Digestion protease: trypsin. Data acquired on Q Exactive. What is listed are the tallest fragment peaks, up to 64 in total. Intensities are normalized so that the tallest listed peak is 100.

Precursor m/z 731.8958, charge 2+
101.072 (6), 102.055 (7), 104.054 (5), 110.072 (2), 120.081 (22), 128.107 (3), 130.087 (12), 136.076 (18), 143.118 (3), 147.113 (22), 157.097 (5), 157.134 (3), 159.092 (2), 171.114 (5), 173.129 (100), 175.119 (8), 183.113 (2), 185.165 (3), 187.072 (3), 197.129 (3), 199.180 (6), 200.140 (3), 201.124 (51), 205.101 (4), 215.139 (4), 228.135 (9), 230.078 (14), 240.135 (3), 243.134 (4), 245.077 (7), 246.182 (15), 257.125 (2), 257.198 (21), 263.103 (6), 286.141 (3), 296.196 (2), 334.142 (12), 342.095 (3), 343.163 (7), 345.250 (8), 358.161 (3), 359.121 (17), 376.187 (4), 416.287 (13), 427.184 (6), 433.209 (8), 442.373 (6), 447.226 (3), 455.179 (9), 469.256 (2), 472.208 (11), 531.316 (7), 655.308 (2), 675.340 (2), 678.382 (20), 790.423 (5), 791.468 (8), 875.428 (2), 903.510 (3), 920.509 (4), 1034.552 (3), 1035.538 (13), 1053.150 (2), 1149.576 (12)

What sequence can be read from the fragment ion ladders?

The 2+ precursor ion, m/z 731.8958, has neutral mass 1461.777 Da.

From the C-terminus, the y series, with water plus one proton (19.018) as its origin:
y1 147.113: +128.095 = K
y2 246.182: +99.069 = V
y3 345.250: +99.068 = V
y4 416.287: +71.037 = A
y5 531.316: +115.029 = D
y6 678.382: +147.066 = F
y7 791.468: +113.086 = L/I
y8 920.509: +129.041 = E
y9 1035.538: +115.029 = D
y10 1149.576: +114.038 = N
Last y -> MH+ (whole peptide): 313.21 = residues not identified by this step

These steps get as far as <gap 313.21>NDELFDAVVK, leaving the gaps open. L = Leu or Ile.

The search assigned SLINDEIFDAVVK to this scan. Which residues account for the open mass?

SLI accounts for the 313.21 gap (calc. 313.200).
The whole peptide comes to 1461.772 Da, against 1461.777 measured.

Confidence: high, 99%
Labelled peaks: imm. E = 102.06, imm. F = 120.08, y1-NH3 = 130.09, AV-CO internal = 143.12, y1 = 147.11, AV internal = 171.11, a2 = 173.13, b2-H2O = 183.11, DA internal = 187.07, IN-CO internal = 200.14, b2 = 201.12, EI-CO internal = 215.14, IN internal = 228.14, ND internal = 230.08, EI internal = 243.13, DE internal = 245.08, y2 = 246.18, FD internal = 263.10, DAV internal = 286.14, b3-H2O = 296.20, FDA internal = 334.14, IND internal = 343.16, y3 = 345.25, DEI internal = 358.16, NDE internal = 359.12, IFD internal = 376.19, y4 = 416.29, FDAV internal = 433.21, IFDA internal = 447.23, INDE internal = 472.21, y5 = 531.32, y6 = 678.38, y7 = 791.47, y8 = 920.51, y9 = 1035.54, y10 = 1149.58